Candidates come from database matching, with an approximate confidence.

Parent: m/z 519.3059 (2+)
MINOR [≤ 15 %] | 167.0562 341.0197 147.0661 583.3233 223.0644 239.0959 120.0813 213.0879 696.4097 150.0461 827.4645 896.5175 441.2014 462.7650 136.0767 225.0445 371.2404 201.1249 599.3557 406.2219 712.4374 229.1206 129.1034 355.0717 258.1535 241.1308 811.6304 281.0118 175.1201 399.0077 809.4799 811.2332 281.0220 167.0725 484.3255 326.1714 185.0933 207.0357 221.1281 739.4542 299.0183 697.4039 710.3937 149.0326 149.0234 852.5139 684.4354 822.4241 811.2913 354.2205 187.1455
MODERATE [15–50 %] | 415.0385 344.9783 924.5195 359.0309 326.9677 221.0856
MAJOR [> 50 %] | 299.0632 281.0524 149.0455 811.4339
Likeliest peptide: LLPDDLIT[-18.0106]R
P(correct): 90%
Mass error: +5.3 ppm | Matched intensity: 17% | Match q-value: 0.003 | From protein: GTP:AMP phosphotransferase, mitochondrial (ADK2, P26364) | Precursor neutral mass: 1036.597 Da | Order taken from the database: P3-D4
Assigned peaks:
| m/z | ion |
|---|---|
| 175.1201 | y1 |
| 241.1308 | y2-NH3 |
| 258.1535 | y2 |
| 354.2205 | y3-NH3 |
| 371.2404 | y3 |
| 406.2219 | y7^2+ |
| 462.7650 | y8^2+ |
| 484.3255 | y4 |
| 599.3557 | y5 |
| 811.4339 | y7 |
| 924.5195 | y8 |

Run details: In terms of species, the sample is from Saccharomyces cerevisiae. Experimental condition: material: mitochondria; genotype: wild type; method: Orbitrap Exploris 480, DDA positive mode. The peptides come from proteins digested with trypsin. For these spectra the fragmentation method was HCD.